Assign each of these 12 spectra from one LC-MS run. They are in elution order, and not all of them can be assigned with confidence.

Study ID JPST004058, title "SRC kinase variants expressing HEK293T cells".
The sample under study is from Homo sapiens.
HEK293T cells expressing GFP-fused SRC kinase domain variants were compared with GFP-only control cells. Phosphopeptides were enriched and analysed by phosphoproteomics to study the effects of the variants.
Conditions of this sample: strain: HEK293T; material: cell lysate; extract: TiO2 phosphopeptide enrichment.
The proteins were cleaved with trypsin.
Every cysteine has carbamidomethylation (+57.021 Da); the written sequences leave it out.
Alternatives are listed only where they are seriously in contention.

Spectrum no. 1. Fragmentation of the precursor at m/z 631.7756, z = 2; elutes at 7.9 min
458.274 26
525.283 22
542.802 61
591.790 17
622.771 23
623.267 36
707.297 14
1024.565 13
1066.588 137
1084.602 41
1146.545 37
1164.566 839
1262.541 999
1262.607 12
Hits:
1. S[Phospho]RSRAS[Phospho]PVSR (30%)
2. SRS[Phospho]RAS[Phospho]PVSR (25%)
3. S[Phospho]RS[Phospho]RASPVSR (5%)
Same sequence; the site is what is uncertain.
Explained peaks, assuming the first: y(4) = 458.274; p-H2O++ = 622.771; p-NH3++ = 623.267; b(6)-H3PO4 = 707.297; p = 1262.541

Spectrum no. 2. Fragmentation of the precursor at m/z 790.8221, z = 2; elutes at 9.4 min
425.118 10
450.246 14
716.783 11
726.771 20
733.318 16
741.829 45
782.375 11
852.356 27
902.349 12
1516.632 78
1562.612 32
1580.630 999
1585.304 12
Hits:
1. KIY[Phospho]EDGDDDM[Oxidation]KR (90%)
Precursor error: +4.5 ppm
Explained intensity: 86%
Bonds covered: 3 of 11
Explained peaks: y(3) = 450.246; y(11)++ = 726.771; p-H3PO4++ = 741.829; y(7) = 852.356; p = 1580.630

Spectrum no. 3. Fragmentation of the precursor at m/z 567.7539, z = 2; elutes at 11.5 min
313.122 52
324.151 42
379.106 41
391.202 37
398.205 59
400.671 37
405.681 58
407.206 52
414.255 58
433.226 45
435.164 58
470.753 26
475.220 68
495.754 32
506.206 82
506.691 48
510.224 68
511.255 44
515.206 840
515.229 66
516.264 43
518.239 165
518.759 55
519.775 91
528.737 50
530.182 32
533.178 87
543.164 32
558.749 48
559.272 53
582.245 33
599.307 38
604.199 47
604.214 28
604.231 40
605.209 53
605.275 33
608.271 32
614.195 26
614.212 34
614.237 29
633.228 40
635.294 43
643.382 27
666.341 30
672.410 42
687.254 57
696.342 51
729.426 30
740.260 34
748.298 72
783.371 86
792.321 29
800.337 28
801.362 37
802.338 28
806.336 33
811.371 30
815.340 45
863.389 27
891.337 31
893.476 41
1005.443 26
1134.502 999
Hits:
1. YRSPY[Phospho]SGPK (85%)
2. YRSPYS[Phospho]GPK (5%)
Same sequence; the site is what is uncertain.
Precursor error: +2.3 ppm
Explained intensity: 27%
Bonds covered: 3 of 8
Explained peaks, assuming the first: b(3) = 407.206; p-H3PO4++ = 518.759; p-H2O++ = 558.749; y(5)-NH3 = 614.212; y(7) = 815.340; b(7) = 891.337; p = 1134.502

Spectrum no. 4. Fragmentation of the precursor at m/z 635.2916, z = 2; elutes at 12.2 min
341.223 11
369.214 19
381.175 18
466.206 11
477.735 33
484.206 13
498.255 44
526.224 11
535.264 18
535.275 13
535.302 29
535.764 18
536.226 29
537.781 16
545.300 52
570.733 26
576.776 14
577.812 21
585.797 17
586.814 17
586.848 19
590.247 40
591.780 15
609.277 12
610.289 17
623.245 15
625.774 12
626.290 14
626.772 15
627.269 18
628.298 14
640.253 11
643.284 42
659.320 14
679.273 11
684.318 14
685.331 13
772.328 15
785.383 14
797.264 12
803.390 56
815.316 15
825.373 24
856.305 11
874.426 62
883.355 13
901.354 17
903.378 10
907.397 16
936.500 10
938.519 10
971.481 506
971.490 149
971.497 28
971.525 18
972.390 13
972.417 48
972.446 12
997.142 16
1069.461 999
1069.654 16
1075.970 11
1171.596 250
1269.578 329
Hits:
1. SLPAEEGSS[Phospho]GKK (55%)
2. SLPAEEGS[Phospho]SGKK (40%)
Same sequence; the site is what is uncertain.
Explained peaks, assuming the first: b(4) = 369.214; internal PAEEG = 484.206; b(5) = 498.255; y(10)-H2O++ = 526.224; y(6)-H3PO4 = 545.300; y(11)++ = 591.780; b(6)-H2O = 609.277; p-H2O++ = 626.290; p-NH3++ = 626.772; p-NH3++ 13C = 627.269; y(6) = 643.284; b(7) = 684.318; y(7) = 772.328; y(8)-H3PO4 = 803.390; y(9)-H3PO4 = 874.426; y(8)-H2O = 883.355; y(8) = 901.354; y(10)-H3PO4 = 971.481; y(9) = 972.390; y(10) = 1069.461; p = 1269.578

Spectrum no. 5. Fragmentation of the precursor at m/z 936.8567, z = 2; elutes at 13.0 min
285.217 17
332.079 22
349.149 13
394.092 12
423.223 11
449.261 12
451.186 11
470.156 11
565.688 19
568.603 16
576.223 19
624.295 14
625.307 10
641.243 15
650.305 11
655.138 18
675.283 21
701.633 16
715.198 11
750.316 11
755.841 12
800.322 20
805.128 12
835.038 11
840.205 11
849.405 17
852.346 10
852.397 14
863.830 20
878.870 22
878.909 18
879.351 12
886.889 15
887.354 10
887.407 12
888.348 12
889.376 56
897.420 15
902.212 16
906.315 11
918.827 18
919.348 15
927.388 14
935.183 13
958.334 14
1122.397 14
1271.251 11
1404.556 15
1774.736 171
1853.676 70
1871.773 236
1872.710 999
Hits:
1. RKPS[Phospho]TSDDS[Phospho]DSNFEK (45%)
2. RKPST[Phospho]SDDS[Phospho]DSNFEK (30%)
3. RKPSTS[Phospho]DDS[Phospho]DSNFEK (15%)
Same sequence; the site is what is uncertain.
Explained peaks, assuming the first: y(3) = 423.223; b(10)-H3PO4++ = 576.223; y(5) = 624.295; b(5) = 650.305; b(7) = 852.346; y(7) = 906.315

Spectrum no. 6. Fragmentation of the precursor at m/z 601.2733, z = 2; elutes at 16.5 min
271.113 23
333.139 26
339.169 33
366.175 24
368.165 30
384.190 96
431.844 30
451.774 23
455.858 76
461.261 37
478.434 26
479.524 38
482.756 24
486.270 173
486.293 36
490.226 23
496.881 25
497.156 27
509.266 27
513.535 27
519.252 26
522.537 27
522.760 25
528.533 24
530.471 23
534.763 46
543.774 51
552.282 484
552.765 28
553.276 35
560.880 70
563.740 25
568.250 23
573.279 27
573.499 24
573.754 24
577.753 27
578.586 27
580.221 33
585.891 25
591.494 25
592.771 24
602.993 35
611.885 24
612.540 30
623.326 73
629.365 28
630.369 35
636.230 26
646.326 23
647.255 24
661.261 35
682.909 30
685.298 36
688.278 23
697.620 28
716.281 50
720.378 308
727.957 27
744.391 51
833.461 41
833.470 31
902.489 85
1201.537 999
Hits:
1. S[Phospho]NSLPHPAGGGK (60%)
2. SNS[Phospho]LPHPAGGGK (25%)
Same sequence; the site is what is uncertain.
Explained peaks, assuming the first: b(4)-H3PO4 = 384.190; y(6) = 486.270; p-H3PO4++ = 552.282; y(7) = 623.326; a(6) = 688.278; b(6) = 716.281; y(8) = 720.378; y(9) = 833.461; y(10)-H2O = 902.489; p = 1201.537

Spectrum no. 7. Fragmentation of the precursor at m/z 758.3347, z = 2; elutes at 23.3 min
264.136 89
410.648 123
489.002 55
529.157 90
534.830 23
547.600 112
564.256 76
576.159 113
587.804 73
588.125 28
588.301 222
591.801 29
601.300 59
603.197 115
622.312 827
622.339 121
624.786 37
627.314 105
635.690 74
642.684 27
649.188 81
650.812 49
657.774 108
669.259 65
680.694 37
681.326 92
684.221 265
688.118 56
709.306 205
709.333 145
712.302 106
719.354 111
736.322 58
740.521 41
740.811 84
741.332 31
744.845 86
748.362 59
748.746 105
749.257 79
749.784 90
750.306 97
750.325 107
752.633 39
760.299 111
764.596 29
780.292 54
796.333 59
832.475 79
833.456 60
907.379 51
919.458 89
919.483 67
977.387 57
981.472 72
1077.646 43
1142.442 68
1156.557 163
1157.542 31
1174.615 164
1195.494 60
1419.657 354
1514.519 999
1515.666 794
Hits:
1. SSS[Phospho]PSASLTENEVK (80%)
2. S[Phospho]SSPSASLTENEVK (5%)
Same sequence; the site is what is uncertain.
Explained peaks, assuming the first: y(11)++ = 587.804; y(12)-H3PO4++ = 622.312; b(7) = 684.221; p-H3PO4++ = 709.333; y(6) = 719.354; y(8) = 919.483; y(11) = 1174.615; p = 1515.666

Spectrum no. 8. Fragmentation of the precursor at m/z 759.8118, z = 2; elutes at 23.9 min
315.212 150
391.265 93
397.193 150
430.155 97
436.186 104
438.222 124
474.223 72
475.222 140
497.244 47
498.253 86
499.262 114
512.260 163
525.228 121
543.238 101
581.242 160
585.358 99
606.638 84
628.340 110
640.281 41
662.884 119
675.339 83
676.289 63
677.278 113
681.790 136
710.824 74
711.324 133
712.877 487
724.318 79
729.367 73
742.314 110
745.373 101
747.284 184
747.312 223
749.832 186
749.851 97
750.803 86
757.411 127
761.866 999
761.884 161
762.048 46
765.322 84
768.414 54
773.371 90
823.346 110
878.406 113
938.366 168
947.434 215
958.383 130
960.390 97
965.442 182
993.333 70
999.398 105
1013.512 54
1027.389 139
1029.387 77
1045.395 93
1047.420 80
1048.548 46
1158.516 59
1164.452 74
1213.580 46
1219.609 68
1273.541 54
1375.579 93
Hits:
1. ASSDLS[Phospho]IASSEEDK (40%)
2. ASSDLSIAS[Phospho]SEEDK (25%)
3. ASSDLSIASS[Phospho]EEDK (20%)
Same sequence; the site is what is uncertain.
Explained peaks, assuming the first: b(5) = 474.223; b(6)-H3PO4 = 543.238; y(6)-H2O = 676.289; p-H3PO4++ = 710.824; y(7)-H2O = 747.312; p-H2O++ = 750.803; y(7) = 765.322; y(8) = 878.406; y(9)-H3PO4 = 947.434; b(10) = 999.398; y(9)-H2O = 1027.389; y(9) = 1045.395; y(11) = 1273.541

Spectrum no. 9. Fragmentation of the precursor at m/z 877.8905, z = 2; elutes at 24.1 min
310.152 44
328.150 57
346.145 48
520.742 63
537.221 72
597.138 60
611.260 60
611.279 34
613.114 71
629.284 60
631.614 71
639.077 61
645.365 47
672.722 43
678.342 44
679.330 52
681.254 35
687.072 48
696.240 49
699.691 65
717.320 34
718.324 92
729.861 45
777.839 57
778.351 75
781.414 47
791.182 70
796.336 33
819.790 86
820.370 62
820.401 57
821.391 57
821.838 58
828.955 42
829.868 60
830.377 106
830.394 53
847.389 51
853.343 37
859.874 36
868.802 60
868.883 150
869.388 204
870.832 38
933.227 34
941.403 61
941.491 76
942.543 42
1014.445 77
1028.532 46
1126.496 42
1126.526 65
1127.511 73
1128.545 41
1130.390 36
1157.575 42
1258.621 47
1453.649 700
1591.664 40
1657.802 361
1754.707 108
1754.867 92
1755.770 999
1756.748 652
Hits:
1. AETPTESVS[Phospho]EPEVATK (75%)
2. AETPTES[Phospho]VSEPEVATK (10%)
Same sequence; the site is what is uncertain.
Explained peaks, assuming the first: internal ETP = 328.150; b(6)-H2O = 611.260; b(6) = 629.284; y(13)-H3PO4++ = 678.342; internal PTESVS[Phospho] = 681.254; y(13)-H2O++ = 718.324; y(14)++ = 777.839; p-H2O++ = 868.883; p-NH3++ = 869.388; y(9)-H3PO4 = 941.491; y(10)-H3PO4 = 1028.532; y(10) = 1126.496; y(11)-H3PO4 = 1157.575; y(12)-H3PO4 = 1258.621; y(13) = 1453.649

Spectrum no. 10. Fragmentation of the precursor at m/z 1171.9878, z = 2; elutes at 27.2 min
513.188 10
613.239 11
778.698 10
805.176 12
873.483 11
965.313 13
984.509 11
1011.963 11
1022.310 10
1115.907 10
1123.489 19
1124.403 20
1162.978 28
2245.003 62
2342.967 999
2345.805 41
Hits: no reliable match

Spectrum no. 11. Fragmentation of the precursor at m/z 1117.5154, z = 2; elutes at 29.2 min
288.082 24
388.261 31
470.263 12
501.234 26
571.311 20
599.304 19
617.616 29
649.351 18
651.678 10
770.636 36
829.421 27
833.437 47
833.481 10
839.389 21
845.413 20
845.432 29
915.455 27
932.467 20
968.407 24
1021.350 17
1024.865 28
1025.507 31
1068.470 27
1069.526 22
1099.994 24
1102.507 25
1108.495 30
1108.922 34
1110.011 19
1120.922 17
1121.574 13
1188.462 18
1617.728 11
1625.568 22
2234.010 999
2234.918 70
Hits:
1. VSITSEVESTSNS[Phospho]PSSSSLQK (60%)
2. VSITSEVESTS[Phospho]NSPSSSSLQK (15%)
3. VSITSEVEST[Phospho]SNSPSSSSLQK (10%)
Same sequence; the site is what is uncertain.
Explained peaks, assuming the first: y(3) = 388.261; b(5)-H2O = 470.263; b(6)-H2O = 599.304; y(6) = 649.351; y(8) = 833.437; b(8) = 845.432; b(9) = 932.467; b(11)-H2O = 1102.507; p-H2O++ = 1108.495; y(15) = 1617.728

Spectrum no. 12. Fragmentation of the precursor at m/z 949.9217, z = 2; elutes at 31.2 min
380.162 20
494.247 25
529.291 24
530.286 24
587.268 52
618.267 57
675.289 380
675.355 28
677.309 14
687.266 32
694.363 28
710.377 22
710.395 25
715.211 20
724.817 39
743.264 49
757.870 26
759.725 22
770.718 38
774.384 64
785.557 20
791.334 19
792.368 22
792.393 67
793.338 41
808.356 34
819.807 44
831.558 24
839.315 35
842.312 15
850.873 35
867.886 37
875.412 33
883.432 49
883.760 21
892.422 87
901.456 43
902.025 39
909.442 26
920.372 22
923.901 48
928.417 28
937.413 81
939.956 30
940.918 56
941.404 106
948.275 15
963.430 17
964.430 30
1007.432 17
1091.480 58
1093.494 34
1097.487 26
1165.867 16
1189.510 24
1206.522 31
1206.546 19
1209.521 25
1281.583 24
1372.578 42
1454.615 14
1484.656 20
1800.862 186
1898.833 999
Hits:
1. QASQLS[Phospho]LESTVGPCGER (90%)
Precursor error: +2.5 ppm
Explained intensity: 54%
Bonds covered: 6 of 16
Explained peaks: y(5) = 618.267; y(6) = 675.289; b(7)-H3PO4 = 710.377; y(14)-H3PO4++ = 757.870; b(7)-NH3 = 791.334; b(7) = 808.356; y(8) = 875.412; b(8)-NH3 = 920.372; b(8) = 937.413; p-H2O++ = 940.918; p-NH3++ = 941.404; y(10) = 1091.480; b(11)-H2O = 1206.546; b(12) = 1281.583; y(13) = 1484.656; p = 1898.833